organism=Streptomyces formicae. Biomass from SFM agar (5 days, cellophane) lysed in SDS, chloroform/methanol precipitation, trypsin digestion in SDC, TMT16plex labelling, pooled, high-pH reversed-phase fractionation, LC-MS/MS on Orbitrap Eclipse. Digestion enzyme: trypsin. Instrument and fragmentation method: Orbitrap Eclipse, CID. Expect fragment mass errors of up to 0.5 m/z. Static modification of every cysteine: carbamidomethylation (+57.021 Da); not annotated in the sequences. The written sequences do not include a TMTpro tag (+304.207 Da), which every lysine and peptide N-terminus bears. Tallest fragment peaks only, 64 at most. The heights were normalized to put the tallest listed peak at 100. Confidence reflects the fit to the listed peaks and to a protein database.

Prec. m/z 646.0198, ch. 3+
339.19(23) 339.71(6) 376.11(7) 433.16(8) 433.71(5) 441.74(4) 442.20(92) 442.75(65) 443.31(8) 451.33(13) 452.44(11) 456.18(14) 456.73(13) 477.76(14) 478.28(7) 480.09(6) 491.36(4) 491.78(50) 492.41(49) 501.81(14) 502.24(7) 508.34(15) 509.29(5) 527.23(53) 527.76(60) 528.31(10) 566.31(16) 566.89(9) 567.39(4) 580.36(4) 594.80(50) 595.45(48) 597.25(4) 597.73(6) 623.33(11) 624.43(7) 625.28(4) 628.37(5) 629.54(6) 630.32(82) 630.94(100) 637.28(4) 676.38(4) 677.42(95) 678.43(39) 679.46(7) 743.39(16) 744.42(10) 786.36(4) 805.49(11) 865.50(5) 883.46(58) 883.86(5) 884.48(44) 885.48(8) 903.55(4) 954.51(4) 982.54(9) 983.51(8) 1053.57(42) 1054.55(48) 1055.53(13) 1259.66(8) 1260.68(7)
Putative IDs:
1. AFGYPAAAPYDGK 0.99
Monoisotopic mass: 1935.0387 Da
Mass error: -0.6 ppm
Intensity explained: 32%
From protein: Peptidase (KY5_7578c, A0A291QM55)
Residues: 228-240
Taxon: Streptomyces formicae
Residues whose order the peaks leave open: F2-G3, P5-A6
Peak assignments:
  376.11 b1
  442.20 y5^2
  451.33 y1
  456.18 b6^2
  477.76 y6^2
  491.36 y2-17
  491.78 b7^2
  508.34 y2
  509.29 y2 13C
  527.76 b8^2
  566.89 b9-18^2
  580.36 b3
  597.25 y9^2
  623.33 y3
  743.39 b4 or b12^2
  786.36 y4
  865.50 y5-18
  883.46 y5
  954.51 y6
  982.54 b7
  1053.57 b8